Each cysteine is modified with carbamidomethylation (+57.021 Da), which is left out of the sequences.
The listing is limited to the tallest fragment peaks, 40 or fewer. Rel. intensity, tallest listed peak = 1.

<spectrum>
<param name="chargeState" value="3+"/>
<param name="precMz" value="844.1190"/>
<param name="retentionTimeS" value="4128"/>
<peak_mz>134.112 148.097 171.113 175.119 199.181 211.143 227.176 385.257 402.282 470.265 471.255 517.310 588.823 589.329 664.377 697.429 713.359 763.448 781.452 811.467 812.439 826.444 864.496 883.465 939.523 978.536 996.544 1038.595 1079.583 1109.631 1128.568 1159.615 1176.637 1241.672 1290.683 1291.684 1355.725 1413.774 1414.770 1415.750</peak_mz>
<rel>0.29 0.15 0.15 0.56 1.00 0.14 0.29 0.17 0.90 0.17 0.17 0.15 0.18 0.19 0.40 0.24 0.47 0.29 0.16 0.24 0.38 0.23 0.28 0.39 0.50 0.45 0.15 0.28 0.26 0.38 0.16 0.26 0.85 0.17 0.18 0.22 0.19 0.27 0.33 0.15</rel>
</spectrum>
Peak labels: 175.12 -> y1; 402.28 -> y3; 517.31 -> y4; 664.38 -> y5; 763.45 -> y6; 864.50 -> y7; 978.54 -> y8; 1079.58 -> y9; 1176.64 -> y10; 588.82 -> y10++; 1290.68 -> y11; 227.18 -> b2; 470.27 -> b5; 697.43 -> b7; 811.47 -> b8; 939.52 -> b9; 1038.60 -> b10; 1109.63 -> b11; 385.26 -> y3-NH3; 1159.62 -> y10-NH3; 199.18 -> a2; 171.11 -> internal IG; 589.33 -> y10++ isotope; 1291.68 -> y11 isotope
Assignment: LIGDAAK(+28.03)NQVAMNPTNTVFDAK(+28.03)R - 80%

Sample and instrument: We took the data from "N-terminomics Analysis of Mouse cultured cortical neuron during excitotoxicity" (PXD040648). Organism: Mus musculus. The study asks which neuronal proteins are proteolytically processed during glutamate-induced excitotoxicity, using N-terminomics (TAILS) on cultured mouse cortical neurons. Untreated neurons and neurons treated with 100 µM glutamate, with or without 20 µM calpeptin, for 30 or 240 min were differentially dimethyl-labelled and combined 1:1, in three biological replicates. These runs appear to be fractions of a calpeptin plus glutamate, 240 min, replicate 3 mix. Conditions of this sample: strain: C57BL/6; material: primary cortical neurons (embryonic, 7 days in vitro); medium: neurobasal medium with B27; extract: N-terminal peptide enrichment (TAILS); fraction: fraction 1. The proteins were cleaved with trypsin. The instrument in this experiment was LTQ Orbitrap; ions were fragmented by HCD.